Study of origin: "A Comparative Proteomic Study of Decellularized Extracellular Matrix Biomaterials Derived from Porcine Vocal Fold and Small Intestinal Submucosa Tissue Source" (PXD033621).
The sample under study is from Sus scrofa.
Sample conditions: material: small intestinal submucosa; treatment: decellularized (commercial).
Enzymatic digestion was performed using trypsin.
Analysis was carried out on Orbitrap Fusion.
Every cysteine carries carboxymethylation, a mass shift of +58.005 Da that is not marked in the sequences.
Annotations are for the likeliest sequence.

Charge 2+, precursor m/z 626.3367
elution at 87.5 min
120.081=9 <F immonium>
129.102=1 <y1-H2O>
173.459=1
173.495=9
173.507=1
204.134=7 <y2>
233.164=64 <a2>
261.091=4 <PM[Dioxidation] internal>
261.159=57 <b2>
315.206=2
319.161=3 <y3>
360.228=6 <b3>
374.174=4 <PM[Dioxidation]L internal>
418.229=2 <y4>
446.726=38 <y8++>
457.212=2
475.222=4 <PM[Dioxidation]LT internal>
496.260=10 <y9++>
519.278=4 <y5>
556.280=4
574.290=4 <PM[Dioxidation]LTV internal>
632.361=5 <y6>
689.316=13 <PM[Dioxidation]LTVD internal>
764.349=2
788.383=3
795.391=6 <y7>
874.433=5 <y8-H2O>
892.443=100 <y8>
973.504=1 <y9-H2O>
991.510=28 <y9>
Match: FIVPM[Dioxidation]LTVDGK
Match probability: 0.90
Theoretical neutral mass: 1250.6581 Da; Error: +0.6 ppm; Matched intensity: 94%; Cleavages seen: 8 of 10; Precursor neutral mass: 1250.659 Da; Order taken from the database: F1-I2, G10-K11